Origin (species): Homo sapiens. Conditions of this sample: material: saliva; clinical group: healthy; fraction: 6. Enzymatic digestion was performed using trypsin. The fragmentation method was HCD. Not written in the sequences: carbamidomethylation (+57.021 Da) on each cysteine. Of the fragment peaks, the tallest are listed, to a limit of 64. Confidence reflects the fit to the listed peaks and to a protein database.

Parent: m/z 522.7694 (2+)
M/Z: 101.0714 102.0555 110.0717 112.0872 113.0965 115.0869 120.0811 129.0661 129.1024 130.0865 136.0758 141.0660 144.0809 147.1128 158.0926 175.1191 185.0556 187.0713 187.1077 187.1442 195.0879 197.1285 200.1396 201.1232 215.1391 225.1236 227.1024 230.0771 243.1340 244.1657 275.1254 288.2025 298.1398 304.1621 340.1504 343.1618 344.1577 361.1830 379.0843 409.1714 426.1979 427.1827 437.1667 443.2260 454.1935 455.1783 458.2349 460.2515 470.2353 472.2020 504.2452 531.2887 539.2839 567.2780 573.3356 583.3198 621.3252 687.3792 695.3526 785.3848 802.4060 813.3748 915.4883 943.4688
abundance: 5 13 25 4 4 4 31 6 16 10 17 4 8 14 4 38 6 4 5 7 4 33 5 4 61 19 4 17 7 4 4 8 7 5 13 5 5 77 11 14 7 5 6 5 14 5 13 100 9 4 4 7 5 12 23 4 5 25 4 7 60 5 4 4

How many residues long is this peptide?
The peptide is 9 residues long.

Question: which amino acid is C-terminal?
R = arginine.

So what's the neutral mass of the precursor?
That works out to 1043.524 Da: (m/z − 1.00728) × 2.

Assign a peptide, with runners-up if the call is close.
Q[+0.9840]LDNIVGER, probability 99%

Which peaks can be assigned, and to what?
a1 = 102.0555; immonium R-NH3 = 112.0872; y1-NH3 = 158.0926; y1 = 175.1191; internal-GE = 187.0713; a2 = 215.1391; b2-H2O = 225.1236; internal-DN = 230.0771; b2 = 243.1340; y2 = 304.1621; b3-H2O = 340.1504; internal-LDN = 343.1618; y3-NH3 = 344.1577; y3 = 361.1830; y4-NH3 = 443.2260; b4-H2O = 454.1935; b4-NH3 = 455.1783; y4 = 460.2515; b4 = 472.2020; b5-H2O = 567.2780; y5 = 573.3356; y6 = 687.3792; y7-NH3 = 785.3848; y7 = 802.4060; y8 = 915.4883

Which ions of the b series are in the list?
b2 and b4.

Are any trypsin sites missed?
Zero missed sites.

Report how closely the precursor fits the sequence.
The m/z should be 522.7696 in theory, so the error is -0.5 ppm.